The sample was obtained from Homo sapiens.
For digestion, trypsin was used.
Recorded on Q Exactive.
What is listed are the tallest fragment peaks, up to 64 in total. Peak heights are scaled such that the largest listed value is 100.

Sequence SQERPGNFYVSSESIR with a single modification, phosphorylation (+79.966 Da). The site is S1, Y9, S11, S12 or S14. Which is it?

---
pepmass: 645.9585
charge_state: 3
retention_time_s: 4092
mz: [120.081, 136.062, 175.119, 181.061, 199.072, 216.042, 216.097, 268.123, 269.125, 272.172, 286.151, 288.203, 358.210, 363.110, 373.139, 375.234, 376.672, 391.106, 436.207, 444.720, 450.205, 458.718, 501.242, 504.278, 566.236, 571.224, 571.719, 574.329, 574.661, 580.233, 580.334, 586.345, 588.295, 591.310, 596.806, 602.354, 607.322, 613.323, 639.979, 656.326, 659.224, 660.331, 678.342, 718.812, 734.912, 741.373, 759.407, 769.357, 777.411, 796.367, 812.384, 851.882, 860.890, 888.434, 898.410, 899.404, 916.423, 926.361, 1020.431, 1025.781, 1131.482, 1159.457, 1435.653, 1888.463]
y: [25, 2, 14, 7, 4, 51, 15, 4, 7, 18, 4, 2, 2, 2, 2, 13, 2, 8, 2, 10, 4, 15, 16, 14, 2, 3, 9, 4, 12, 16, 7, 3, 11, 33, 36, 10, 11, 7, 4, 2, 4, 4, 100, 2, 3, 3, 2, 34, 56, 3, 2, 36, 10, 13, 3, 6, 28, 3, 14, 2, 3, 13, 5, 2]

Y9 fits b(9)++ at 580.233, y(6) at 678.342 and y(7) at 777.411; the alternative, S11, fails to. Ion evidence (y(5) at 591.310, y(6) at 678.342 and y(7) at 777.411) fits Y9, not S12. The ions y(5) at 591.310, y(6) at 678.342 and y(7) at 777.411 fit Y9 and not S14. The modification is located at Y9, i.e. SQERPGNFY[+79.9663]VSSESIR.

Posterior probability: 99%
Matched peaks: 678.342: y(6), 777.411: y(7), 216.042: immonium Y(ph), 851.882: y(14)-H2O++, 769.357: b(7), 591.310: y(5), 916.423: b(8), 120.081: immonium F, 501.242: b(4), 580.233: b(9)++, 216.097: b(2), 458.718: b(8)++, 1020.431: y(8), 175.119: y(1), 504.278: y(4), 375.234: y(3), 1159.457: b(9), 888.434: a(8), 860.890: y(14)++, 571.719: b(9)-NH3++, 391.106: internal FY[+79.9663], 269.125: internal PGN, 899.404: b(8)-NH3, 660.331: y(6)-H2O, 286.151: internal ER, 199.072: b(2)-NH3, 659.224: internal PGNFY[+79.9663], 450.205: b(8)-NH3++, 898.410: b(8)-H2O, 571.224: b(9)-H2O++, 796.367: y(13)++, 363.110: internal FY[+79.9663]-CO, 759.407: y(7)-H2O, 288.203: y(2), 376.672: b(7)-NH3++, 358.210: y(3)-NH3